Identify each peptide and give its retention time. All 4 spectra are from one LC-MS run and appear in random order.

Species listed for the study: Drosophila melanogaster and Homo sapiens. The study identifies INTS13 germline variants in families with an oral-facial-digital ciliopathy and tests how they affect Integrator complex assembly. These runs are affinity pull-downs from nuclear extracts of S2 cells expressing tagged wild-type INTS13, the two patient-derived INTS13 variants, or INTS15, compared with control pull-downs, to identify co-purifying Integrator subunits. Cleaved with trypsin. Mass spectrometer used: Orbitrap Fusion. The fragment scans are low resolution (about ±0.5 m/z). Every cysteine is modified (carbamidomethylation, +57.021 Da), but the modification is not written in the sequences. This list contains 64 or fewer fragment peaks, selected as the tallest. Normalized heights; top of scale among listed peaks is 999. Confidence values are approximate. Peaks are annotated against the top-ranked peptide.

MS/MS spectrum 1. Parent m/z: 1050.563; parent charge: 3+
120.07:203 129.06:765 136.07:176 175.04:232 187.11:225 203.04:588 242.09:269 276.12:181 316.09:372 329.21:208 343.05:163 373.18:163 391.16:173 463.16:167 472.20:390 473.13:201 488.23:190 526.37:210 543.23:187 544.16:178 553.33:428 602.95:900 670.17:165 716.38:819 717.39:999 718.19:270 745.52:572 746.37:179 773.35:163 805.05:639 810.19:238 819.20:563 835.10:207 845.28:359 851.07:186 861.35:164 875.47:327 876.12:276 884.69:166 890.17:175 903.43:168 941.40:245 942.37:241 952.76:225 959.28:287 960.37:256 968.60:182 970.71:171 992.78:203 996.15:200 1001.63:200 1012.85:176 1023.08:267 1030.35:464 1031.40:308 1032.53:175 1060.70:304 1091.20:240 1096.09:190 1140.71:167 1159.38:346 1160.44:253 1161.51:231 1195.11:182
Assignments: 120.07 is imm F, 175.04 is y1, 203.04 is b2, 276.12 is y2, 316.09 is b3, 472.20 is y4, 553.33 is b10^2, 602.95 is b11^2, 716.38 is y6, 717.39 is b13^2, 745.52 is b14^2, 819.20 is b15^2, 845.28 is y7, 875.47 is b16^2, 941.40 is y8-H2O, 959.28 is y8, 968.60 is b9, 996.15 is b18^2, 1023.08 is y18^2, 1030.35 is y9, 1031.40 is y9+i, 1060.70 is b19^2, 1096.09 is b20^2, 1159.38 is y10, 1160.44 is y10+i
ID: AMIKPNVLTHVIDGFIIQEANEPFPVTR
P(correct): 0.99
Eluted at 34.4 min

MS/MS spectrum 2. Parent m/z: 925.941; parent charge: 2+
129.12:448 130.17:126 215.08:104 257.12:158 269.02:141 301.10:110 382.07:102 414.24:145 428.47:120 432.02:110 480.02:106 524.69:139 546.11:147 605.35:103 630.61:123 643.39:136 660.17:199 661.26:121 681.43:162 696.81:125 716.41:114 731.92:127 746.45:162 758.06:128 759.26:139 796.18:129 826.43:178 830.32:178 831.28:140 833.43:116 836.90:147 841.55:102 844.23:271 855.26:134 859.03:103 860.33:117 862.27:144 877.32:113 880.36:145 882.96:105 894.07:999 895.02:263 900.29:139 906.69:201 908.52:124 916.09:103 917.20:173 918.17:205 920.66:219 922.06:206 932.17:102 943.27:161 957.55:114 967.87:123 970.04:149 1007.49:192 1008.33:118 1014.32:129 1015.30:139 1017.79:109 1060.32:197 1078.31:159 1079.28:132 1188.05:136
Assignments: 432.02 is b4, 480.02 is y4, 660.17 is b6, 796.18 is y15^2, 844.23 is b8, 860.33 is y16^2, 894.07 is y8, 895.02 is y8+i, 1007.49 is y9, 1008.33 is y9+i, 1014.32 is b10, 1060.32 is y10-H2O, 1078.31 is y10, 1079.28 is y10+i
ID: MKGDLDLAIGNNESAM[Oxidation]R
P(correct): 0.99
Eluted at 18.4 min

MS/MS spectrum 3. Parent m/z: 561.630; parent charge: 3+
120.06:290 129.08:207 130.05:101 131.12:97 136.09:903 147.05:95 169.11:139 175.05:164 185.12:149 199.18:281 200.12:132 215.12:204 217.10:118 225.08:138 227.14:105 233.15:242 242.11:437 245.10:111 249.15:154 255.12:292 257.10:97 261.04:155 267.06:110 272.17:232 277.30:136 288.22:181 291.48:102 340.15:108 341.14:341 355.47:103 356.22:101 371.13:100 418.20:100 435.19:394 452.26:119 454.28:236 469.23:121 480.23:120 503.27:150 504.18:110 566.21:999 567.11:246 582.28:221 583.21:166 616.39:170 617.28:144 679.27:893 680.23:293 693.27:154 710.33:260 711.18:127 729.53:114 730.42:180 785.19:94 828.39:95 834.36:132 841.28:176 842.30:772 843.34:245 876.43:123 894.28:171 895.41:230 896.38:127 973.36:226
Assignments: 136.09 is imm Y, 175.05 is y1, 225.08 is b2-NH3, 242.11 is b2, 255.12 is y2-NH3, 272.17 is y2, 340.15 is y5^2, 341.14 is b3, 435.19 is y3, 454.28 is b4, 566.21 is y4, 567.11 is y4+i, 582.28 is b5, 679.27 is y5, 680.23 is y5+i, 710.33 is b6, 711.18 is b6+i, 842.30 is y6, 843.34 is y6+i, 973.36 is y7
ID: LQVLQQMYIMYPR
P(correct): 0.99
Eluted at 30.3 min

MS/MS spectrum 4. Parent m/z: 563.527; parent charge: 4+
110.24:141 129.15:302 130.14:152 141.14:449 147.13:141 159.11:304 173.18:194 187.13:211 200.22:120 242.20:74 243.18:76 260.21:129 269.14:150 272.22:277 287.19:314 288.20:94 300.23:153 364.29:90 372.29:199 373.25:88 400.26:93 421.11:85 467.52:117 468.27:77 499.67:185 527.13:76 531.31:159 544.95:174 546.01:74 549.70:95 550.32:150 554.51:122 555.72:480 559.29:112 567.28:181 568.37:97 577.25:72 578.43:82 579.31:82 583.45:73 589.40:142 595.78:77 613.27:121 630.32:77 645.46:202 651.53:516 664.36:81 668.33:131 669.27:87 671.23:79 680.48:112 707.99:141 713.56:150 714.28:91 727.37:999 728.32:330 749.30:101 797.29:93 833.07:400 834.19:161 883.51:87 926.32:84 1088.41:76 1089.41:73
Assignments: 110.24 is imm H, 129.15 is y1-H2O, 147.13 is y1, 159.11 is imm W, 272.22 is a2, 300.23 is b2, 468.27 is b4-H2O, 544.95 is y10^2, 555.72 is y16^3, 567.28 is y5, 589.40 is y17^3, 595.78 is y11^2, 613.27 is y18^3, 651.53 is y19^3, 668.33 is y6, 671.23 is y13-H2O^2, 680.48 is y13^2, 713.56 is y20^3, 727.37 is a7 or b14^2, 749.30 is y14^2, 797.29 is y7, 833.07 is y16^2, 883.51 is y17^2, 1088.41 is y10
ID: IWDATPAHAVTPGHETPGHEK
P(correct): 0.99
Eluted at 13.7 min